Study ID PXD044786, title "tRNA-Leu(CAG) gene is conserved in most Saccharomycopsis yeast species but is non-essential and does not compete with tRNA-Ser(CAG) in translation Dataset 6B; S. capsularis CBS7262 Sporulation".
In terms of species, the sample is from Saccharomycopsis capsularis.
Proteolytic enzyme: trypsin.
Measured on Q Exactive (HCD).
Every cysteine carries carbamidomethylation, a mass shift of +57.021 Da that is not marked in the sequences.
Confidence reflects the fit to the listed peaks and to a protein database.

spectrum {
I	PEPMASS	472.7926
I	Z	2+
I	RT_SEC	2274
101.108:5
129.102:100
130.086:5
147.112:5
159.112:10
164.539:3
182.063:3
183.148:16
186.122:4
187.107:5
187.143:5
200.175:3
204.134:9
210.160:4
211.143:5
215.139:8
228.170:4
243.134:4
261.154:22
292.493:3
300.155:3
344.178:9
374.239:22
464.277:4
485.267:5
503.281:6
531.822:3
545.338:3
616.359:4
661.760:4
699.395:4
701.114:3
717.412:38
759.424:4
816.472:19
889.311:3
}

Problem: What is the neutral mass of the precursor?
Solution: Applying (m/z − 1.00728) × 2 yields 943.571 Da.

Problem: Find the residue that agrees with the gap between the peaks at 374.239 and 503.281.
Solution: Gap: 129.042 | Match: glutamate (E) | Residue mass: 129.043

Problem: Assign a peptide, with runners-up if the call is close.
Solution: KVTLELGGK
Estimated confidence: almost certain

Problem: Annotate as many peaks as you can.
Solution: a1 101.108, y1-H2O 129.102, y1-NH3 130.086, y1 147.112, y2-H2O 186.122, y2-NH3 187.107, internal TL-CO 187.143, a2 200.175, y2 204.134, b2-H2O 210.160, b2-NH3 211.143, internal TL 215.139, b2 228.170, internal LE 243.134, y3 261.154, internal ELG 300.155, internal TLE 344.178, y4 374.239, parent-NH3^2+ 464.277, y5-H2O 485.267, y5 503.281, y6 616.359, y7-H2O 699.395, y7 717.412, y8 816.472

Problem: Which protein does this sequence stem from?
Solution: Aldehyde dehydrogenase (NAD(P)(+)) (DASC09_052760, A0AAV5QTT3, Saccharomycopsis crataegensis), residues 289 to 297; it is shared, with other genes numbering 2.